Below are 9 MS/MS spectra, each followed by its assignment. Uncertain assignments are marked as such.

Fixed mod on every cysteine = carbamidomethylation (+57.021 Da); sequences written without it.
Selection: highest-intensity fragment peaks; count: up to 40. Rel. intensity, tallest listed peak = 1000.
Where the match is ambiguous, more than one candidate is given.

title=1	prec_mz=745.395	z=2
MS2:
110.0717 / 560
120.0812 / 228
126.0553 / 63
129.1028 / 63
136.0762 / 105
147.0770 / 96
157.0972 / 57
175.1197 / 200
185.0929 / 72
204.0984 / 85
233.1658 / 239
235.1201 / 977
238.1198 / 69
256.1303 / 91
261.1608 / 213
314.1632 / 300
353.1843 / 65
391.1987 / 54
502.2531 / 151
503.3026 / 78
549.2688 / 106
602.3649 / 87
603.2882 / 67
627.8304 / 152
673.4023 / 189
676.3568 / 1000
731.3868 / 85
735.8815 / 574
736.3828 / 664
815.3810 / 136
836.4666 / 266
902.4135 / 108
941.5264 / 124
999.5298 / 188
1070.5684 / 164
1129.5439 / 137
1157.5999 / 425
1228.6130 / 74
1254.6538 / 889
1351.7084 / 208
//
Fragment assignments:
  110.0717 H immonium
  120.0812 F immonium
  147.0770 y1
  204.0984 y2
  549.2688 y5
  731.3868 b7
  941.5264 b9
Top hit: VPTQPHAPIPTFGQ (tentative)

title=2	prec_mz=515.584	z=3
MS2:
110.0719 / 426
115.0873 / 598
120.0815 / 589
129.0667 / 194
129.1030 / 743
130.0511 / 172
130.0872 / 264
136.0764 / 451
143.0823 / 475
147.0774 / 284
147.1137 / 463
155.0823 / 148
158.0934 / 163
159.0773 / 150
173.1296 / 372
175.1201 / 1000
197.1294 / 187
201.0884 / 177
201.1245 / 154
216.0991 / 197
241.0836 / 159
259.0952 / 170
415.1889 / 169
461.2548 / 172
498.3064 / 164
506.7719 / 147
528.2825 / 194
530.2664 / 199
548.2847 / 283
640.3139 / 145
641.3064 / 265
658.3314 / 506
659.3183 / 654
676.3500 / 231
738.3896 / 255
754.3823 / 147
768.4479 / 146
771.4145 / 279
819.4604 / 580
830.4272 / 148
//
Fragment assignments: -
Top hit: no reliable match

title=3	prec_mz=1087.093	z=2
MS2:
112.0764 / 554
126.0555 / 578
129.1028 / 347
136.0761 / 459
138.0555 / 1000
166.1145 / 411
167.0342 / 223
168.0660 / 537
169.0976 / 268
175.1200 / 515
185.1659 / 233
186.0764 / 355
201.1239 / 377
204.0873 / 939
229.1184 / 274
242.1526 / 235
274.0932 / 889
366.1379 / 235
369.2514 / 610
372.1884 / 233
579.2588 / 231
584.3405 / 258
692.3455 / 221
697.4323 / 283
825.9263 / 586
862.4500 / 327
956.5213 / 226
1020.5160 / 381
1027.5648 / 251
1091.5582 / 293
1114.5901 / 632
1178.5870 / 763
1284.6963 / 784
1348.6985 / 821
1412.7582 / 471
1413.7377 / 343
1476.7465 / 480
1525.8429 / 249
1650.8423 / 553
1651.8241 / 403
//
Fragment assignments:
  175.1200 y1
  185.1659 a2
  242.1526 AGL internal
  369.2514 b3
  372.1884 K(+27.99)SQ internal
  579.2588 y4
  584.3405 b5
  692.3455 y5
  697.4323 b6
  862.4500 y7
  956.5213 y9-CH4SO
  1020.5160 y9
  1027.5648 y10-CH4SO
  1091.5582 y10
  1114.5901 y11-CH4SO
  1178.5870 y11
  1284.6963 y13-CH4SO
  1348.6985 y13
  1412.7582 y14-CH4SO
  1476.7465 y14
  1525.8429 y15-CH4SO
Top hit: LVK(+27.99)SQLQGLSASAGLLEQM(+15.99)R (tentative); alternatively (+27.99)-LVKSQLQGLSASAGLLEQM(+15.99)R (doubtful)

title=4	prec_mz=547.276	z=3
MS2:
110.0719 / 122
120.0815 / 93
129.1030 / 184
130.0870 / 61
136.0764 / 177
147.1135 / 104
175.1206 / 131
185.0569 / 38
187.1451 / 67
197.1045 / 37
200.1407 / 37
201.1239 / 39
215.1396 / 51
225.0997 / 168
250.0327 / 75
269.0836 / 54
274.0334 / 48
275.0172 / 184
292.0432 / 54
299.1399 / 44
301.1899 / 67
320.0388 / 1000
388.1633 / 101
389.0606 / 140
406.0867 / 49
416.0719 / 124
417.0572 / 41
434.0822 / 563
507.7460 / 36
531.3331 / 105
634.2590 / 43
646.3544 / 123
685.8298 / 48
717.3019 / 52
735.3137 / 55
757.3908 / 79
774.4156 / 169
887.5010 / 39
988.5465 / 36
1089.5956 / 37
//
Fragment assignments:
  110.0719 H immonium
  129.1030 y1-H2O
  130.0870 y1-NH3
  136.0764 Y immonium
  147.1135 y1
  197.1045 a2
  225.0997 b2
  388.1633 b3
  531.3331 y4
  634.2590 b5-H2O
  646.3544 y5
  735.3137 b6-H2O
  757.3908 y6-NH3
  774.4156 y6
  887.5010 y7
  988.5465 y8
  1089.5956 y9
Top hit: SHYYTTIQDLRDK (confident)
Bond coverage: 9 of 12

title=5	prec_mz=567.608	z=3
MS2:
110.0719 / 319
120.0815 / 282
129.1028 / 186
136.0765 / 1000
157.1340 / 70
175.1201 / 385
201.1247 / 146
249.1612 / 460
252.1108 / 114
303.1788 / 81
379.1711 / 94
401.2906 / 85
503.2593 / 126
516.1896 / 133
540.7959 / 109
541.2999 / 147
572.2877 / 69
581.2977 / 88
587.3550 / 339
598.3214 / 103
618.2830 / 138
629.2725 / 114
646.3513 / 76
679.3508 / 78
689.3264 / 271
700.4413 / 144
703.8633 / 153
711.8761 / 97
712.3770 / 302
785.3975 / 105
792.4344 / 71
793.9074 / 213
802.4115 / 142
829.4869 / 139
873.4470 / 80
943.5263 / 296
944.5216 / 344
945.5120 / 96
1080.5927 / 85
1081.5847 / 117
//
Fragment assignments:
  175.1201 y1
  303.1788 y2
  503.2593 y4
  516.1896 b4
  618.2830 y5
  629.2725 b5
  689.3264 y6
  802.4115 y7
  873.4470 y8
Top hit: (+42.01)-QCANLQAAIADAEQR (fairly confident)
Bond coverage: 9 of 14

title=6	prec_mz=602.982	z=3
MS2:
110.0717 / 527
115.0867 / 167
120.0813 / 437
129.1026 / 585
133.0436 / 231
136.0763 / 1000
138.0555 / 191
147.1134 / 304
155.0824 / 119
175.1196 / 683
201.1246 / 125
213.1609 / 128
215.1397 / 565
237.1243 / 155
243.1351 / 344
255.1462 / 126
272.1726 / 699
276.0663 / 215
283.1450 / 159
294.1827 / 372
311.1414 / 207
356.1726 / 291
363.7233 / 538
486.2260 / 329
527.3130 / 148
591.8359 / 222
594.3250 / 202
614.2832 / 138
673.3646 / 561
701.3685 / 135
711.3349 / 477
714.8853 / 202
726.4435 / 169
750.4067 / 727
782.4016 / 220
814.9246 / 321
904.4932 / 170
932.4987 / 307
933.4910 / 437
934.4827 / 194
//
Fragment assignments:
  136.0763 Y immonium
  175.1196 y1
  215.1397 a2
  243.1351 b2
  363.7233 y6++
  527.3130 y9++
  591.8359 y10++
  673.3646 y11++
  726.4435 y6
  750.4067 y13-CH4SO++
  782.4016 y13++
Top hit: LEAM(+15.99)YEVIDQGPIRR at M+1 (fairly confident)
Bond coverage: 6 of 14

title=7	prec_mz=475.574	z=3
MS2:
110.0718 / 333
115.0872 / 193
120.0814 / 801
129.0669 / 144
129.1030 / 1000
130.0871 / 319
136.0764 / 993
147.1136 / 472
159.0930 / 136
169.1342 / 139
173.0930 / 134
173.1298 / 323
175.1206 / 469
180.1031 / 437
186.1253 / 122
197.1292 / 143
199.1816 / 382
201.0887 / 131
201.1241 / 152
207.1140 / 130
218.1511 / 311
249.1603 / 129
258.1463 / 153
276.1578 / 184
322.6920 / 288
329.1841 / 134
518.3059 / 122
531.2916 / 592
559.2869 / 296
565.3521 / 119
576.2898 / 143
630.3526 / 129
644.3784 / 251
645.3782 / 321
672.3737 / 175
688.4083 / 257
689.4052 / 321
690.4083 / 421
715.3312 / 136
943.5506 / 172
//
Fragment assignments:
  129.1030 y1-H2O
  130.0871 y1-NH3
  136.0764 Y immonium
  147.1136 y1
  173.1298 a2
  201.1241 b2
  218.1511 y2
  329.1841 y3-H2O
  531.2916 a5
  559.2869 b5
  644.3784 a6
  672.3737 b6
Top hit: SIRDSLNEYEAK (fairly confident)
Bond coverage: 5 of 11

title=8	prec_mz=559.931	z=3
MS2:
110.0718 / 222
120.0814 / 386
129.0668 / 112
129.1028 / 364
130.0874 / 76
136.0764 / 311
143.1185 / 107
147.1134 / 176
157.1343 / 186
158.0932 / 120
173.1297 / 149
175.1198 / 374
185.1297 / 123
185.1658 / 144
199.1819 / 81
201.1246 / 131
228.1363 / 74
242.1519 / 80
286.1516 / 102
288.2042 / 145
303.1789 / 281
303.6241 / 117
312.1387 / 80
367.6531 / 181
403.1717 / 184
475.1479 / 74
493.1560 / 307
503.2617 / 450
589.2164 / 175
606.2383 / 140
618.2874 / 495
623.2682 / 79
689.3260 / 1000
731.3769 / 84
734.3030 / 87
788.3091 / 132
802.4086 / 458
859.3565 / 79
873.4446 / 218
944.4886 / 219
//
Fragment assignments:
  157.1343 AI-CO internal
  158.0932 y1-NH3
  173.1297 SL-CO internal
  175.1198 y1
  185.1297 AI internal
  201.1246 SL internal
  242.1519 LQ internal
  286.1516 y2-NH3
  303.1789 y2
  503.2617 y4
  618.2874 y5
  689.3260 y6
  802.4086 y7
  873.4446 y8
Top hit: QCSSLQTAIADAEQR (fairly confident)
Bond coverage: 7 of 14

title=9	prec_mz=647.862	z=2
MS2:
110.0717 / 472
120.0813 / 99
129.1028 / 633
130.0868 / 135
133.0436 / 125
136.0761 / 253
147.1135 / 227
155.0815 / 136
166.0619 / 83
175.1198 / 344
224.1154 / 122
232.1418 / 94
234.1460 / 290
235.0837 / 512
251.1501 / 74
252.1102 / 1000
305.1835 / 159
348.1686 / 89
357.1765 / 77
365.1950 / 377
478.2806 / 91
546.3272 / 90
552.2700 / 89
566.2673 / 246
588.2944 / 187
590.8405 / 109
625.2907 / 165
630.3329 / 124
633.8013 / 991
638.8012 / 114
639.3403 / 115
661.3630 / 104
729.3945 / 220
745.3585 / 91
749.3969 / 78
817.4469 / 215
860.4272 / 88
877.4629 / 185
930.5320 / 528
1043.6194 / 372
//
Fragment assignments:
  110.0717 H immonium
  129.1028 y1-H2O
  130.0868 y1-NH3
  147.1135 y1
  224.1154 a2
  234.1460 y2
  235.0837 b2-NH3
  251.1501 HI internal
  252.1102 b2
  305.1835 y3
  348.1686 b3-NH3
  357.1765 DQL internal
  365.1950 b3
  478.2806 b4
  546.3272 y5
  590.8405 y10++
  749.3969 b6
  817.4469 y7
  860.4272 b7-NH3
  877.4629 b7
  930.5320 y8
  1043.6194 y9
Top hit: NHIIK(+27.99)DQLASK (fairly confident)
Bond coverage: 9 of 10

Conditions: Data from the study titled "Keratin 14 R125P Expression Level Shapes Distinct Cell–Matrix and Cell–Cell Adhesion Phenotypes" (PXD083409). The sample material stems from Homo sapiens. The digest was prepared with trypsin. Acquisition was done on Q Exactive HF.